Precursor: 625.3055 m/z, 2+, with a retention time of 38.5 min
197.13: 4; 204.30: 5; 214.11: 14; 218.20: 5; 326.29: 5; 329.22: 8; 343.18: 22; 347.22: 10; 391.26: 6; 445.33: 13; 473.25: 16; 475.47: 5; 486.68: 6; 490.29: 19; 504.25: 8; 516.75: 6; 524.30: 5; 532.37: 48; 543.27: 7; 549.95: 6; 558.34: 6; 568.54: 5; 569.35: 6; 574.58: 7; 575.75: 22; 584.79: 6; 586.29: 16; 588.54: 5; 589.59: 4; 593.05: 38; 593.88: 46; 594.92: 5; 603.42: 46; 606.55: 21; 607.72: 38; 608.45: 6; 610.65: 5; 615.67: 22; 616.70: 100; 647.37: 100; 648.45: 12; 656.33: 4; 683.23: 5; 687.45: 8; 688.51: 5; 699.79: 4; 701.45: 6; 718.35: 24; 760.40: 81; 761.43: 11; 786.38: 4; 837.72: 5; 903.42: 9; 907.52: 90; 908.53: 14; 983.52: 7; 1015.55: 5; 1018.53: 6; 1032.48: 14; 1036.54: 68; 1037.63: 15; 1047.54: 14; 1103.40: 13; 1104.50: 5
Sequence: VNEFLDGQEAK
Estimated confidence: 0.99
Also possible: n/a
PTMs: none
Molecular formula: C54H84N14O20
Precursor error: -1.7 ppm
Matched intensity: 71%
Backbone bonds with an ion: 9 of 10
Species: Bacteroides thetaiotaomicron
Residues the ladder does not order: G7-Q8
Fragment annotation: y2 = 218.20 | y3 = 347.22 | y5 = 532.37 | y6 = 647.37 | y7 = 760.40 | y8 = 907.52 | y9 = 1036.54 | y10++ = 575.75 | b2 = 214.11 | b3 = 343.18 | b4 = 490.29 | b5 = 603.42 | b6 = 718.35 | b8 = 903.42 | b9 = 1032.48 | b10 = 1103.40 | y3-H2O = 329.22 | y8-H2O++ = 445.33 | y9-H2O = 1018.53 | b2-NH3 = 197.13 | b3-NH3 = 326.29 | b4-NH3 = 473.25 | b5-NH3 = 586.29 | b6-NH3 = 701.45 | b9-NH3 = 1015.55 | parent-H2O++ = 616.70 | y6 iso1 = 648.45 | y7 iso1 = 761.43 | y8 iso1 = 908.53 | y9 iso1 = 1037.63 | b10 iso1 = 1104.50

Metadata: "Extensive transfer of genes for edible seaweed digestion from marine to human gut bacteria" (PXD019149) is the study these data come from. The specimen is from Bacteroides thetaiotaomicron. Bacteroides thetaiotaomicron strain 3731 was grown on seaweed-derived carrageenan or galactose as the sole carbon source, in triplicate. Soluble, secreted and membrane proteomes were enriched and analysed by LC-MS/MS to find proteins used in seaweed polysaccharide degradation. Recorded for this sample: strain: 3731. The peptides result from digestion with trypsin. How were the spectra acquired? On LTQ Orbitrap Classic, using CID. The fragment scans are low resolution (about ±0.5 m/z).